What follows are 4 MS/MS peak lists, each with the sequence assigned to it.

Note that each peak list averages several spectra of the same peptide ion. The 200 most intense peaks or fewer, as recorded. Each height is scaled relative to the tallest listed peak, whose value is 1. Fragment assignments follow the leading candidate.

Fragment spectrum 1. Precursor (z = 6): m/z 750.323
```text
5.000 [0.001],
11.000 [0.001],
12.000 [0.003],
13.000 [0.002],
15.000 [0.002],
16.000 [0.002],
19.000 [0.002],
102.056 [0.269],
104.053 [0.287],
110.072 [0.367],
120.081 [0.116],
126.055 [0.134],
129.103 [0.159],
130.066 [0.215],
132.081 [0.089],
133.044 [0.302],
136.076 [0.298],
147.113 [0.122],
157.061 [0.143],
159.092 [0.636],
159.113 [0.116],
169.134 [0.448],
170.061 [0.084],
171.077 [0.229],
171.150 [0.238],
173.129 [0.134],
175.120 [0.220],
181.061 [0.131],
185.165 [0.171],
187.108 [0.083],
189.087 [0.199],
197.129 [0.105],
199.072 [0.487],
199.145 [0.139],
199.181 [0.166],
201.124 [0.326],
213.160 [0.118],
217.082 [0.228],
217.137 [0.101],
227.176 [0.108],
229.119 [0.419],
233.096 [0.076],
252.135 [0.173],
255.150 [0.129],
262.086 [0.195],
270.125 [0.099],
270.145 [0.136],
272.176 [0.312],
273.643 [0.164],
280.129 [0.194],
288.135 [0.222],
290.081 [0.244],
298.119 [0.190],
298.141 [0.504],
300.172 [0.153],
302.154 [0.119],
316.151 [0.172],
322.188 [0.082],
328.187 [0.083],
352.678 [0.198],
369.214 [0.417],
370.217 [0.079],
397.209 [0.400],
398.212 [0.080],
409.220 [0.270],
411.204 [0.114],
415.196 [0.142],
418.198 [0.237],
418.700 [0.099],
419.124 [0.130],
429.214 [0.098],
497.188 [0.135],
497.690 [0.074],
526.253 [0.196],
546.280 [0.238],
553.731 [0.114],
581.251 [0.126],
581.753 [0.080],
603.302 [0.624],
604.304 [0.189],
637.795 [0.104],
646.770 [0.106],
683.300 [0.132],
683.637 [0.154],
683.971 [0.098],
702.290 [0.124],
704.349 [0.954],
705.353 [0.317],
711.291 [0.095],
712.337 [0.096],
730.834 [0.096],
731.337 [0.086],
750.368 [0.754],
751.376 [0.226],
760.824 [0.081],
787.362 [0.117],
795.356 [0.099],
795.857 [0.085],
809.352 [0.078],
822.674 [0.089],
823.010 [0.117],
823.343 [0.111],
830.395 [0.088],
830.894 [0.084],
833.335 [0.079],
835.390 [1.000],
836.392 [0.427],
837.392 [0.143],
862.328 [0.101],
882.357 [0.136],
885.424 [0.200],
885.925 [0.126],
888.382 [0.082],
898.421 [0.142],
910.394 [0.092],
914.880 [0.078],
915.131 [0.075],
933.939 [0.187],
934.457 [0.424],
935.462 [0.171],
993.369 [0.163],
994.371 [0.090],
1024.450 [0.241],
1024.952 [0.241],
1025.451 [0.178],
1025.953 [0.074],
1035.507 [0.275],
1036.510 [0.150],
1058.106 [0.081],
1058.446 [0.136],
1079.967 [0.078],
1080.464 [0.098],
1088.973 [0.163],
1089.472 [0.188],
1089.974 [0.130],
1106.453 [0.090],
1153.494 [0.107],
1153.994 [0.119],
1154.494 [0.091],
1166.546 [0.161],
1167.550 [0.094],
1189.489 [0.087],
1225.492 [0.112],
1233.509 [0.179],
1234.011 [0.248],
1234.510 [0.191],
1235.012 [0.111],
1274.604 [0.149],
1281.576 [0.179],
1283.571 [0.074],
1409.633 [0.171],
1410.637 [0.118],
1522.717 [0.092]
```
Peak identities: y(1) +R = 175.120 | y(2) +F = 322.188 | y(3) +S = 409.220 | y(4) +H = 546.280 | y(4)^2+ = 273.643 | y(5) +G = 603.302 | y(5)^2+ = 302.154 | y(6) +T = 704.349 | y(6)^2+ = 352.678 | y(7) +M = 835.390 | y(7)^2+ = 418.198 | y(8) +V = 934.457 | y(9) +T = 1035.507 | y(10) +M = 1166.546 | y(11) +D = 1281.576 | y(12) +Q = 1409.633 | y(13) +L = 1522.717 | y(14)^2+ +H = 830.395 | y(18)^2+ = 1024.450 | y(18)^3+ = 683.300 | y(19)^2+ +E = 1088.973 | y(20)^2+ +E = 1153.494 | y(21)^2+ +C[+57.0215] = 1233.509 | y(21)^3+ = 822.674 | b(2) +ES = 217.082 | b(3) +V = 316.151 | b(12)^2+ = 712.337 | y(19)-18^2+ = 1079.967 | b(2)-18 = 199.072 | b(3)-18 = 298.141 | b(4)-18 = 397.209 | b(5)-18 = 526.253 | a(1) = 102.056 | a(2) = 189.087 | internal SV-28 = 159.113 | internal PV-28 = 169.134 | internal VV-28 = 171.150 | internal TV-28 = 173.129 | internal SV = 187.108 | internal PV = 197.129 | internal VV = 199.145 | internal TV = 201.124 | internal VE = 229.119 | internal MT = 233.096 | internal C[+57.0215]E-28 = 262.086 | internal WL-28 = 272.176 | internal C[+57.0215]E = 290.081 | internal WL = 300.172 | internal VVE = 328.187 | internal EWL-18 = 411.204 | internal VEW = 415.196 | internal C[+57.0215]EE = 419.124 | internal EWL = 429.214 | immonium M = 104.053 | immonium H = 110.072 | immonium F = 120.081 | immonium C(cam) = 133.044 | immonium W = 159.092 | b(4)-18 13C = 398.212 | y(7)^2+ 13C = 418.700 | y(5) 13C = 604.304 | y(18)^3+ 13C = 683.637 | y(18)^3+ 13C2 = 683.971 | y(6) 13C = 705.353 | y(21)^3+ 13C = 823.010 | y(21)^3+ 13C2 = 823.343 | y(14)^2+ 13C = 830.894 | y(7) 13C = 836.392 | y(7) 13C2 = 837.392 | y(8) 13C = 935.462 | y(18)^2+ 13C = 1024.952 | y(18)^2+ 13C2 = 1025.451 | y(18)^2+ 13C3 = 1025.953 | y(9) 13C = 1036.510 | y(19)-18^2+ 13C = 1080.464 | y(19)^2+ 13C = 1089.472 | y(19)^2+ 13C2 = 1089.974 | y(20)^2+ 13C = 1153.994 | y(20)^2+ 13C2 = 1154.494 | y(10) 13C = 1167.550 | y(21)^2+ 13C = 1234.011 | y(21)^2+ 13C2 = 1234.510 | y(21)^2+ 13C3 = 1235.012 | y(12) 13C = 1410.637
Peptide call: ESVVEWLMTNHPHDC[+57.0215]PVC[+57.0215]EEGGNC[+57.0215]HLQDMTVMTGHSFR 99%
Mods: carbamidomethylation on C15, carbamidomethylation on C18 and carbamidomethylation on C24

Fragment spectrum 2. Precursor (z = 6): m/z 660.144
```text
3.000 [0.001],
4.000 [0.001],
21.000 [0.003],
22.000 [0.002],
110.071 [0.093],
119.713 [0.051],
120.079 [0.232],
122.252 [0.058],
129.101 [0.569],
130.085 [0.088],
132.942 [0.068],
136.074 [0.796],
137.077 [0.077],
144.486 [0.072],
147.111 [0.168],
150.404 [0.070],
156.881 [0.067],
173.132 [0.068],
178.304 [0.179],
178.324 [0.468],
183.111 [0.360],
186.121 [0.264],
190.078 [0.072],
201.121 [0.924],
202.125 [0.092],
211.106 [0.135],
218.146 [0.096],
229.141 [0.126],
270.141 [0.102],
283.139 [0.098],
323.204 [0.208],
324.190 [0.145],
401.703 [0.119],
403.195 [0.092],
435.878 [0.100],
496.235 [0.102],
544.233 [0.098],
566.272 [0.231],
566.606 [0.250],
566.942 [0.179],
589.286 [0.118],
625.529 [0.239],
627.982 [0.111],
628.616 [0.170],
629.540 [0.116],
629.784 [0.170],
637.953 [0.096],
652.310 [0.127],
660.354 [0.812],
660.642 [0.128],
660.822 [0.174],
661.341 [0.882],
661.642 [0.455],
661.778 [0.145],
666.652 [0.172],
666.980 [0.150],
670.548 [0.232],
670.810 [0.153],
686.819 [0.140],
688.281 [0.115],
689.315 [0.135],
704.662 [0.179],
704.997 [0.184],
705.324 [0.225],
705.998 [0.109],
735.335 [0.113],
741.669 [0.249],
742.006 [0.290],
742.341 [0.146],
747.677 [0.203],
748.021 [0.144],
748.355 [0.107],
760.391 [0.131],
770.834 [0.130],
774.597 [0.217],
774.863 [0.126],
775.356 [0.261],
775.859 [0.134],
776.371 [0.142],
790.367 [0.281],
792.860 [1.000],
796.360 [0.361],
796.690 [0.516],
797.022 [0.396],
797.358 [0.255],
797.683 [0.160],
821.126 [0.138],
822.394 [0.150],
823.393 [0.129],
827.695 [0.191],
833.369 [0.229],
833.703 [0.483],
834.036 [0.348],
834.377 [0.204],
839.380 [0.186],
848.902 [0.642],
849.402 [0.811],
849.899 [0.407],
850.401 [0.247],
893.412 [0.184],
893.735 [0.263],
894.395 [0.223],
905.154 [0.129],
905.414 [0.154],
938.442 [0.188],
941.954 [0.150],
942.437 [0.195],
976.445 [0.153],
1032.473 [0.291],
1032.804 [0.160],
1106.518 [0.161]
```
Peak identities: y(1) +K = 147.111 | y(2) +A = 218.146 | y(6) = 760.391 | y(9) +SQM = 1106.518 | y(10)^2+ +A = 589.286 | y(15)^2+ = 848.902 | y(17)^3+ +GK = 627.982 | y(19)^3+ +DN[+0.9840] = 704.662 | y(21)^3+ +M[+15.9949]Q = 796.360 | y(23)^3+ +YQ = 893.412 | y(24)^3+ +F = 942.437 | b(11)^2+ = 566.272 | y(1)-18 = 129.101 | y(1)-17 = 130.085 | b(2)-18 = 211.106 | b(3)-18 = 324.190 | b(5)-18 = 496.235 | b(14)-18^2+ = 776.371 | a(2) = 201.121 | internal PAT = 270.141 | immonium H = 110.071 | immonium F = 120.079 | immonium Y = 136.074 | immonium Y 13C = 137.077 | a(2) 13C = 202.125 | y(19)^3+ 13C = 704.997 | y(19)^3+ 13C2 = 705.324 | y(21)^3+ 13C = 796.690 | y(21)^3+ 13C2 = 797.022 | y(21)^3+ 13C3 = 797.358 | y(15)^2+ 13C = 849.402 | y(15)^2+ 13C2 = 849.899 | y(15)^2+ 13C3 = 850.401 | y(23)^3+ 13C = 893.735
Peptide call: EVIDGYGKPATFYQM[+15.9949]QDN[+0.9840]GKPVEGHASQMHYELAK 90%
Mods: oxidation on M15 and deamidation on N18

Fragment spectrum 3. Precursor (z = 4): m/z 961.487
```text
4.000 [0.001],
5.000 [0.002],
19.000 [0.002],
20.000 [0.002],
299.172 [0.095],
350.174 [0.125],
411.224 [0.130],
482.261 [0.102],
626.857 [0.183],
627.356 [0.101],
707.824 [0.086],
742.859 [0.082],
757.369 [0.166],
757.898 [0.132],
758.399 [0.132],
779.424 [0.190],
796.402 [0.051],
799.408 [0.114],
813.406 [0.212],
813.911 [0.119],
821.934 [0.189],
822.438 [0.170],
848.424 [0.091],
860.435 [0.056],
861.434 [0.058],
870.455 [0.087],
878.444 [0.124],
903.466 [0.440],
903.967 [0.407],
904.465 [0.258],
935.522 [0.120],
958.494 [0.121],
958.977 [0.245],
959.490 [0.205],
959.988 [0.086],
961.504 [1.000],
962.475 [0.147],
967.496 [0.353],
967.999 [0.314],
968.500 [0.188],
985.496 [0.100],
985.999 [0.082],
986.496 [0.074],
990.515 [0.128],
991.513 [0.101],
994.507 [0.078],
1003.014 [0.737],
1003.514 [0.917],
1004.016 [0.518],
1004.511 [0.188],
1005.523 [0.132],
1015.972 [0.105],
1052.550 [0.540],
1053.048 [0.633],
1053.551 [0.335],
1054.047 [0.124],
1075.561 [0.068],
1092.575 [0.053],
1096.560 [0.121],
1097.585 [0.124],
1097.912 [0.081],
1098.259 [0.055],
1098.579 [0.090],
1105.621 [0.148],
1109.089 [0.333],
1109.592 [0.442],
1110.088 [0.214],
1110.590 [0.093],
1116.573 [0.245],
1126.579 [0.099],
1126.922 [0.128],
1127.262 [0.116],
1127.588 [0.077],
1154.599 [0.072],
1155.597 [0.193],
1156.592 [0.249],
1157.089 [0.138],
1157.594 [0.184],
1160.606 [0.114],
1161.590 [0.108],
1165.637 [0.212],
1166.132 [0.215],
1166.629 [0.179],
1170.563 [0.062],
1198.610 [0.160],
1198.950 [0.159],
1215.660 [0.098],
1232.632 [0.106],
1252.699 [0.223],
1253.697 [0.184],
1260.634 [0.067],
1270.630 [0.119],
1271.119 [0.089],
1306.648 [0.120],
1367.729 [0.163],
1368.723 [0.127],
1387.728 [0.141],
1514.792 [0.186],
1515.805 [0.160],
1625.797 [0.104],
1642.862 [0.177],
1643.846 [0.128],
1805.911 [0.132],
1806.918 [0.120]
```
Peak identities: y(3) +YTK = 411.224 | y(4) +A = 482.261 | y(7) +PSI = 779.424 | y(8) +R = 935.522 | y(10) +GL = 1105.621 | y(11) +F = 1252.699 | y(11)^2+ = 626.857 | y(12) +D = 1367.729 | y(13) +F = 1514.792 | y(13)^2+ = 757.898 | y(14) +Q = 1642.862 | y(14)^2+ = 821.934 | y(15) +Y = 1805.911 | y(15)^2+ = 903.466 | y(16)^2+ +Q = 967.496 | y(17)^2+ +A = 1003.014 | y(18)^2+ +V = 1052.550 | y(19)^2+ +L = 1109.089 | y(20)^2+ +L = 1165.637 | y(31)^3+ = 1160.606 | y(33)^3+ +TN[+0.9840] = 1232.632 | b(13)^2+ = 707.824 | y(14)-17 = 1625.797 | y(14)-17^2+ = 813.406 | y(16)-18^2+ = 958.494 | y(16)-17^2+ = 958.977 | y(17)-17^2+ = 994.507 | b(16)-18^2+ = 861.434 | internal VAQ = 299.172 | y(11)^2+ 13C = 627.356 | y(13)^2+ 13C = 758.399 | y(14)-17^2+ 13C = 813.911 | y(14)^2+ 13C = 822.438 | y(15)^2+ 13C = 903.967 | y(15)^2+ 13C2 = 904.465 | y(16)-17^2+ 13C = 959.490 | y(16)-17^2+ 13C2 = 959.988 | y(16)^2+ 13C = 967.999 | y(16)^2+ 13C2 = 968.500 | y(17)^2+ 13C = 1003.514 | y(17)^2+ 13C2 = 1004.016 | y(17)^2+ 13C3 = 1004.511 | y(18)^2+ 13C = 1053.048 | y(18)^2+ 13C2 = 1053.551 | y(18)^2+ 13C3 = 1054.047 | y(19)^2+ 13C = 1109.592 | y(19)^2+ 13C2 = 1110.088 | y(19)^2+ 13C3 = 1110.590 | y(20)^2+ 13C = 1166.132 | y(20)^2+ 13C2 = 1166.629 | y(11) 13C = 1253.697 | y(12) 13C = 1368.723 | y(13) 13C = 1515.805 | y(14) 13C = 1643.846 | y(15) 13C = 1806.918
Peptide call: FTN[+0.9840]TSGFAN[+0.9840]KTQDVLLVAQYQFDFGLRPSIAYTK 95%
Mods: deamidation on N3 and deamidation on N9

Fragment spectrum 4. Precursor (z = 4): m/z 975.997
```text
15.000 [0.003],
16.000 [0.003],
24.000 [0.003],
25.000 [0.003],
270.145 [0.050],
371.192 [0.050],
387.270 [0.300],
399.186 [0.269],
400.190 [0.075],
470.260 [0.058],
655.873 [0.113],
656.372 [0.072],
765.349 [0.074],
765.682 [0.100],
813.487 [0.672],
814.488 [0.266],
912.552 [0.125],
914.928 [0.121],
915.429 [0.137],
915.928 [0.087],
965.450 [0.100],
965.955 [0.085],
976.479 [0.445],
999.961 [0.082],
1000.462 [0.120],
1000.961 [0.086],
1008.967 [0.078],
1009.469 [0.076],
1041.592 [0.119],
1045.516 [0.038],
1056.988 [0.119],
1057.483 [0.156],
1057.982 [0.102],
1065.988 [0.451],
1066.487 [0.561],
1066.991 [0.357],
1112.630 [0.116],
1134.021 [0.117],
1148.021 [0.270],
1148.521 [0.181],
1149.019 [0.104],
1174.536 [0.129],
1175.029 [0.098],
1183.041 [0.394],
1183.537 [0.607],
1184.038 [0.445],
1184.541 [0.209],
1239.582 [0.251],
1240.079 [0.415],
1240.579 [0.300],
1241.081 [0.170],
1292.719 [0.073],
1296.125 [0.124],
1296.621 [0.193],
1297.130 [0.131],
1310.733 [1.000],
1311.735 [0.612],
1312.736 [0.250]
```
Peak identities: y(3) +LVR = 387.270 | y(7) = 813.487 | y(8) +V = 912.552 | y(9) +E = 1041.592 | y(10) +A = 1112.630 | y(12) +PT = 1310.733 | y(12)^2+ = 655.873 | b(9) = 1045.516 | b(16)^2+ = 914.928 | b(17)^2+ +T = 965.450 | b(18)^2+ +S = 1008.967 | b(19)^2+ +N = 1065.988 | b(20)^3+ +Y = 765.349 | b(21)^2+ +A = 1183.041 | b(22)^2+ +L = 1239.582 | b(23)^2+ +I = 1296.125 | y(12)-18 = 1292.719 | b(18)-18^2+ = 999.961 | b(18)-17^2+ = 1000.462 | b(19)-18^2+ = 1056.988 | b(21)-17^2+ = 1174.536 | internal PTA = 270.145 | internal PTAE = 399.186 | internal PTAE 13C = 400.190 | y(12)^2+ 13C = 656.372 | b(20)^3+ 13C = 765.682 | y(7) 13C = 814.488 | b(16)^2+ 13C = 915.429 | b(16)^2+ 13C2 = 915.928 | b(17)^2+ 13C = 965.955 | b(18)-17^2+ 13C = 1000.961 | b(18)^2+ 13C = 1009.469 | b(19)-18^2+ 13C = 1057.483 | b(19)-18^2+ 13C2 = 1057.982 | b(19)^2+ 13C = 1066.487 | b(19)^2+ 13C2 = 1066.991 | b(21)-17^2+ 13C = 1175.029 | b(21)^2+ 13C = 1183.537 | b(21)^2+ 13C2 = 1184.038 | b(21)^2+ 13C3 = 1184.541 | b(22)^2+ 13C = 1240.079 | b(22)^2+ 13C2 = 1240.579 | b(22)^2+ 13C3 = 1241.081 | b(23)^2+ 13C = 1296.621 | b(23)^2+ 13C2 = 1297.130 | y(12) 13C = 1311.735 | y(12) 13C2 = 1312.736
Peptide call: FAGDLFHTRPLEEEADTSNYALIPTAEVPLTN[+0.9840]LVR 90%
Mods: deamidation on N32

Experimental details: The sample was sourced from Escherichia coli. How were the ions fragmented? By HCD.